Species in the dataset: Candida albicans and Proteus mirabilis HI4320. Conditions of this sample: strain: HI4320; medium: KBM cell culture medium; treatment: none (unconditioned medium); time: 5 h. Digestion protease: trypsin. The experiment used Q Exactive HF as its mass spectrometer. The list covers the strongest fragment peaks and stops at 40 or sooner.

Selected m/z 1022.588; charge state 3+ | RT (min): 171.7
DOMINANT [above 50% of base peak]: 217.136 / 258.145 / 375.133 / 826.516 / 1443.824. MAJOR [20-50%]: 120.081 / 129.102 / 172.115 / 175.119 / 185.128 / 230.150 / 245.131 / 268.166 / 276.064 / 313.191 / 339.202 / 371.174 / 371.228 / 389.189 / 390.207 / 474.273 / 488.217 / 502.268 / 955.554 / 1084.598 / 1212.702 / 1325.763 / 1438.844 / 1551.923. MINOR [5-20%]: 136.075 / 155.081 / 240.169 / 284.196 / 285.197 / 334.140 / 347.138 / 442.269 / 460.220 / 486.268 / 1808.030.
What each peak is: y1 +R = 175.119, y3 +SQ = 390.207, y7 = 826.516, y8 +E = 955.554, y9 +E = 1084.598, y10 +K = 1212.702, y11 +L = 1325.763, y12 +L = 1438.844, y13 +L = 1551.923, y16 +GQA = 1808.030, b2 +MI = 245.131, b4 +SG = 389.189, b5 +I = 502.268, y4-17 = 486.268, b4-18 = 371.174, a2 = 217.136, a5 = 474.273, internal-PG = 155.081, internal-LA = 185.128, internal-KE-28 = 230.150, internal-KE = 258.145, internal-PGI = 268.166, internal-GIL = 284.196, internal-PGIA = 339.202, internal-LKE = 371.228, imm F = 120.081
Proposed sequence: MISGILASPGIAFGQALLLKEEPIIISQR
Reliability: strong
Next best: -
Modified residues: none | Elemental formula: C140H237N35O39S | Intensity explained: 68% | Bonds covered: 13 of 28 | From protein: Phosphoenolpyruvate-protein phosphotransferase (ptsI, B4EZR7)